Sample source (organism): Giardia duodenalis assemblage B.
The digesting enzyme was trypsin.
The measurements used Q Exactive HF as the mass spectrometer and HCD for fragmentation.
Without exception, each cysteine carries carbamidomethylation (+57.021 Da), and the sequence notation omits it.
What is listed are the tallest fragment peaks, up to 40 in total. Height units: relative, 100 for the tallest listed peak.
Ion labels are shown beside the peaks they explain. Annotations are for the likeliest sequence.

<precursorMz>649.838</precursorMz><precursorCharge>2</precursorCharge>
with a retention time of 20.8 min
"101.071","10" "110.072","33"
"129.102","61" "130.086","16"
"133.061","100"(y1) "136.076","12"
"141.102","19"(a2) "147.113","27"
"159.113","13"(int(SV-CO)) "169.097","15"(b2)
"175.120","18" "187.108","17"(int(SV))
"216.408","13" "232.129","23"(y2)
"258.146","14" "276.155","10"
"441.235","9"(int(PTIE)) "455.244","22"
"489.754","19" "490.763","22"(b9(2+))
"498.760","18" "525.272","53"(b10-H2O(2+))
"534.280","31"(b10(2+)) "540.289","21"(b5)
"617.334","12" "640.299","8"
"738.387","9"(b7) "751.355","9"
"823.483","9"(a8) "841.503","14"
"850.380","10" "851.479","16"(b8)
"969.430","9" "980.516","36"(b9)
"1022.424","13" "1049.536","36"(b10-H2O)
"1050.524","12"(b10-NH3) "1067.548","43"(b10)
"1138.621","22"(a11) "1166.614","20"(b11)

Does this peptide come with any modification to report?
No reportable modification.

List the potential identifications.
1. APNTRPTIESVN (high)

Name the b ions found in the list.
b2, b5, b7, b8, b9, b10 and b11.

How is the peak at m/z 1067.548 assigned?
For m/z 1067.548, the assignment is b10: the first 10 residues (APNTRPTIES), charge 1+.

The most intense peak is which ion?
At m/z 133.061: y1, corresponding to the last residue (N), charge 1+.

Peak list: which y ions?
y1 and y2.